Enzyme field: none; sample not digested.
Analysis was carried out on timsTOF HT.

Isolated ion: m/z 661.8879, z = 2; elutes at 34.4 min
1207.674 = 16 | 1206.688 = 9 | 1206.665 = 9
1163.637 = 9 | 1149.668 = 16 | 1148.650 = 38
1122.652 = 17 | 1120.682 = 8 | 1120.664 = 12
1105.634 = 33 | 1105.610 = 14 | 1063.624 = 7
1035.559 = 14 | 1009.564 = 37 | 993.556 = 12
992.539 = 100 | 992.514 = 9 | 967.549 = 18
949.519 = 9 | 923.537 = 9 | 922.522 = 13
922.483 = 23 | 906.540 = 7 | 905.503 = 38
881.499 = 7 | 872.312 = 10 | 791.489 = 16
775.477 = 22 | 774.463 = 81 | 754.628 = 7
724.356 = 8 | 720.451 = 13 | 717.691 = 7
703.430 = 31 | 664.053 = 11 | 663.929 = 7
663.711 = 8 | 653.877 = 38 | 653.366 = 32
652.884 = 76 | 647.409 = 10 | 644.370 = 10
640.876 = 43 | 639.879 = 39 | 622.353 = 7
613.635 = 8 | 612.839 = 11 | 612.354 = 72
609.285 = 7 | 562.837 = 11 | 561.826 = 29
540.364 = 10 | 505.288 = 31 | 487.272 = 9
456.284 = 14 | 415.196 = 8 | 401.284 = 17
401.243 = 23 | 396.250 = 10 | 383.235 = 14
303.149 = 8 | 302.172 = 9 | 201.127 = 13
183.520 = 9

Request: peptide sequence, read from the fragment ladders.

The neutral mass is 1321.761 Da for the 2+ precursor at m/z 661.8879.

y ladder (C-terminus first), start = water + proton (19.018):
y 401.284: +382.266 = a stretch that the mass alone does not identify
y 720.451: +319.167 = a gap that may be R + Y (this step gives no order)
y 791.489: +71.038 = A
y 922.522: +131.033 = M
y 1009.564: +87.042 = S
y 1122.652: +113.088 = L/I
Subtracting the last y ion from MH+: 200.12 = a gap that may be L/I + S, or T + V (this step gives no order)

b series, read from the N-terminus, starting from a proton (1.007):
b2 201.127: +200.120 = a gap that may be L/I + S, or T + V (this step gives no order)
b4 401.243: +200.116 = a gap that may be L/I + S, or T + V (this step gives no order)
b 922.483: +521.240 = a stretch that the mass alone does not identify
b 1035.559: +113.076 = L/I
b 1148.650: +113.091 = L/I
What is left from the last b ion to MH+ less water: 156.11 = R

So far the sequence reads <gap 200.120>LSMA<gap 319.167>LLR, with masses in place of the unread parts. L stands for leucine or isoleucine, which have the same mass.

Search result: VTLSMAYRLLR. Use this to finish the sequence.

200.120 = VT (calculated 200.116)
319.167 = YR (calculated 319.164)
Peptide mass: 1321.754 Da (calculated).

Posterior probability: 99%
Marked peaks: y8-17 (992.539) | y6-17 (774.463) | parent-18^2 (652.884) | y10^2 (612.354) | b10 (1148.650) | y7-17 (905.503) | y8 (1009.564) | parent-17^2 (653.366) | y5-17 (703.430) | y8^2 (505.288) | y9^2 (561.826) | b4 (401.243) | b8 (922.483) | y9 (1122.652) | y3 (401.284) | y6 (791.489) | b4-18 (383.235) | b9 (1035.559) | y9-17 (1105.610) | y7 (922.522) | y5 (720.451) | b2 (201.127) | a10 (1120.664) | y4-17 (540.364) | y6^2 (396.250) | internal TLS (302.172) | y10-17 (1206.665)